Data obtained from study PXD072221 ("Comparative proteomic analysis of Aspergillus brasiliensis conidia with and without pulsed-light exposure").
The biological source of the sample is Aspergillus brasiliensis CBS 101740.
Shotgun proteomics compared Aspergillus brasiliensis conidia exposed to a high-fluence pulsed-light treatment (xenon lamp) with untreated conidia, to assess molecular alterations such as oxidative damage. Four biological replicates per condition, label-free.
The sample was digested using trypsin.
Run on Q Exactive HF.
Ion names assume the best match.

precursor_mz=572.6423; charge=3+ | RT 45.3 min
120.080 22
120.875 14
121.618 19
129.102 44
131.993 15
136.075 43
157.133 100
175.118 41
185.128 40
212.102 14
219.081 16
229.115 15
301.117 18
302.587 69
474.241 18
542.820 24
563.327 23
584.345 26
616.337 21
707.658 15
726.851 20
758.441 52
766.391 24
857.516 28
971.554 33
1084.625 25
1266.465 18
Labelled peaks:
| m/z | ion |
|---|---|
| 157.133 | a2 |
| 758.441 | y7 |
| 175.118 | y1 |
| 185.128 | b2 |
| 971.554 | y9 |
| 857.516 | y8 |
| 584.345 | y11-CH4SO^2 |
| 1084.625 | y10 |
| 766.391 | y14^2 |
| 542.820 | y10^2 |
| 616.337 | y11^2 |
| 229.115 | int LD |
Match: ALDNAM[Oxidation]LNVGLKDVAR
Confidence: good, 90%
Molecular formula: C72H126N22O24S; Calculated monoisotopic mass: 1714.9036 Da; Cleavages seen: 7 of 15; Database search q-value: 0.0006; From protein: Alpha-1,4 glucan phosphorylase (ASPBRDRAFT_671154, A0A1L9UPZ3); Protein positions: 142-157; Protein's organism: Aspergillus brasiliensis; Observed mass: 1714.905 Da; Residues whose order the peaks leave open: A1-L2, D3-A5, G10-A15